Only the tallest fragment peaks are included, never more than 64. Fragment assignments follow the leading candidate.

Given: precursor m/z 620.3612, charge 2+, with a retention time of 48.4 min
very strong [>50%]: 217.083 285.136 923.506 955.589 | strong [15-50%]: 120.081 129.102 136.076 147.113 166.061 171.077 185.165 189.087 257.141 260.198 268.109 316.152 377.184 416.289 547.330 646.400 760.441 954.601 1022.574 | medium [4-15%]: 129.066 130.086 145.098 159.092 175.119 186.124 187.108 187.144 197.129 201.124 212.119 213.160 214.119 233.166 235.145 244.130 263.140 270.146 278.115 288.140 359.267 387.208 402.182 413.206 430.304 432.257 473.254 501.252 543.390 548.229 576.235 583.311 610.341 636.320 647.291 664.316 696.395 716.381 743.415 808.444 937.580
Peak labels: {"b2": 285.136, "y9": 955.589, "y1-H2O": 129.102, "internal TVN[Deamidated]": 316.152, "a2": 257.141, "y1": 147.113, "y2": 260.198, "imm F": 120.081, "y1-NH3": 130.086, "y5": 543.390, "internal PTVN[Deamidated]": 413.206, "y4": 430.304, "internal PTVN[Deamidated]LG": 583.311, "y9-H2O": 937.580}
First choice: FHPTVN[Deamidated]LGILK
ID confidence: 0.95
PTMs: deamidation on N6
Calculated mass: 1238.7023 Da
Precursor mass error: +4.5 ppm
Matched intensity: 31%
Residues whose order the peaks leave open: F1-H2, P3-N6, G8-I9

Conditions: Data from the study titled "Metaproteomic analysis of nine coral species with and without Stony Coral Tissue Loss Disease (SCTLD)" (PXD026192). Protease used: trypsin. Analysis was carried out on Orbitrap Fusion Lumos.